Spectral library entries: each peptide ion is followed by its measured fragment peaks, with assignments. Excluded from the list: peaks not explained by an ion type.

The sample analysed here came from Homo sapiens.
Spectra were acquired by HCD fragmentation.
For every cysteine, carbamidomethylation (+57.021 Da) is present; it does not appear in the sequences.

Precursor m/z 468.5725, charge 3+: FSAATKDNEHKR
102.055 ... 7% E immonium
110.072 ... 13% H immonium
120.081 ... 100% F immonium
175.119 ... 19% y(1)
207.113 ... 16% a(2)
217.098 ... 7% b(2)-H2O
301.187 ... 5% internal ATK
463.743 ... 9% y(7)++
514.270 ... 14% y(8)++
549.786 ... 18% y(9)++
576.797 ... 3% y(10)-NH3++
585.305 ... 28% y(10)++
619.814 ... 7% y(11)-H2O++
628.821 ... 38% y(11)++
683.359 ... 8% y(5)
798.387 ... 14% y(6)
926.475 ... 6% y(7)
How sure: 0.99